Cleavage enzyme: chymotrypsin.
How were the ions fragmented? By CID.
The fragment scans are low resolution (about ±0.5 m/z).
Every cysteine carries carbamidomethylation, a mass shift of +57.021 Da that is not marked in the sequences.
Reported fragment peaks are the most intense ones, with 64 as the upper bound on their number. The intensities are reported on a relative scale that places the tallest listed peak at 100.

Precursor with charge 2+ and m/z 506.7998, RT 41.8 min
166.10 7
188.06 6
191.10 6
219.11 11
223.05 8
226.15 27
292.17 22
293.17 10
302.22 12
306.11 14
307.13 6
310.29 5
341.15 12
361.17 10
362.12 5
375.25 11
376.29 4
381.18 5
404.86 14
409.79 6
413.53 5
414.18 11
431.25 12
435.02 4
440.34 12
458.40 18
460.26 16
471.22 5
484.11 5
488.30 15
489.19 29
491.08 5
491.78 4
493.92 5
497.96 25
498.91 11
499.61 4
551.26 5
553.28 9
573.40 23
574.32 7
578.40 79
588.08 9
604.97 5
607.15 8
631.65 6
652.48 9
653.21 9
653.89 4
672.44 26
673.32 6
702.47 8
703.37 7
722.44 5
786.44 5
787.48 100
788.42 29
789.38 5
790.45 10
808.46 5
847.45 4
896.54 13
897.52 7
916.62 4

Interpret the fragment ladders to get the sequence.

Precursor m/z 506.7998 at 2+ works out to 1011.585 Da neutral mass.

y series from the C-terminal end, starting value H2O + H+ (19.018):
y2 361.17: +342.15 = possibly R + W
y3 460.26: +99.09 = V
y4 573.40: +113.14 = L/I
y5 672.44: +99.04 = V
y6 787.48: +115.04 = D
How far from the last y ion to MH+? 225.11 = possibly K/Q + P

b ladder as read from the N-terminus, with a proton (1.007) as the base:
b2 226.15: +225.14 = possibly K/Q + P
b3 341.15: +115.00 = D
b4 440.34: +99.19 = V
b5 553.28: +112.94 = L/I
b6 652.48: +99.20 = V
b7 808.46: +155.98 = R
End of the b ladder to MH+ - H2O: 186.12 = W

From these steps alone: (225.14 Da)DVLVRW. Read L as L or I.

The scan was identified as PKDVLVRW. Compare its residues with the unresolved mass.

225.14: PK, 225.148 by calculation
Peptide mass: 1011.587 Da (calculated).

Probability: 99%
Assignments: [(188.06, "y1-NH3"), (226.15, "b2"), (341.15, "b3"), (361.17, "y2"), (404.86, "b7 2+"), (440.34, "b4"), (458.40, "y7 2+"), (460.26, "y3"), (497.96, "parent-H2O 2+"), (553.28, "b5"), (573.40, "y4"), (574.32, "y4 isotope"), (652.48, "b6"), (672.44, "y5"), (673.32, "y5 isotope"), (787.48, "y6"), (788.42, "y6 isotope"), (790.45, "b7-H2O"), (808.46, "b7")]